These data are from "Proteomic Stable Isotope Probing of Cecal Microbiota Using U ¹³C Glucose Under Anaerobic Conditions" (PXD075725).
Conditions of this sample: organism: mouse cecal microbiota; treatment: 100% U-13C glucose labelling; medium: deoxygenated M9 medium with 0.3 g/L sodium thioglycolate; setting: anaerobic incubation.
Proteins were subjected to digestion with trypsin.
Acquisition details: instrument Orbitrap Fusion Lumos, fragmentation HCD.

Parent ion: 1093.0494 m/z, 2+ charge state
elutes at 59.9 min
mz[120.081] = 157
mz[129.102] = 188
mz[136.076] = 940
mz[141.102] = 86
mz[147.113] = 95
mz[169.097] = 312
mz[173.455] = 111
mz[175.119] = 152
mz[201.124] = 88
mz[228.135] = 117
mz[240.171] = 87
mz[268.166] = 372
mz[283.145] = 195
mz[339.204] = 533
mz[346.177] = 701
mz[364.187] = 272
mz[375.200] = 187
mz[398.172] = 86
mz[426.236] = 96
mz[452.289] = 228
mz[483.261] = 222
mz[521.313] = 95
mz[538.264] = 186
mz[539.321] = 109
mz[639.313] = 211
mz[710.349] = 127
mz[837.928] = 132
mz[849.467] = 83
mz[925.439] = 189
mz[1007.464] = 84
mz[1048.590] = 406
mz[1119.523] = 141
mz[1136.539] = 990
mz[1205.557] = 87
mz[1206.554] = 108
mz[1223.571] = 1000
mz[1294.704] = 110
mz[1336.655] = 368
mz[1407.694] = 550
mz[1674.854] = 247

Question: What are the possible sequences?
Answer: LSYFPAVAISPNGGTATYGGNK
P(correct): 0.99
Other contenders: -

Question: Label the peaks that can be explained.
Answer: 120.08 is imm F, 129.10 is y1-H2O, 136.08 is imm Y, 141.10 is PA-CO internal, 147.11 is y1, 169.10 is PA internal, 201.12 is b2, 268.17 is PAV internal, 339.20 is PAVA internal, 346.18 is b3-H2O, 364.19 is b3, 375.20 is y4, 398.17 is SYF internal, 452.29 is PAVAI internal, 538.26 is y5, 539.32 is PAVAIS internal, 639.31 is y6, 710.35 is y7, 837.93 is y18(2+), 925.44 is y10, 1136.54 is y12, 1205.56 is y13-H2O, 1206.55 is y13-NH3, 1223.57 is y13, 1336.66 is y14, 1407.69 is y15, 1674.85 is y18

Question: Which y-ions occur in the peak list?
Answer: y1, y4, y5, y6, y7, y10, y12, y13, y14, y15 and y18.

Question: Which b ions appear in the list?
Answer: b2 and b3.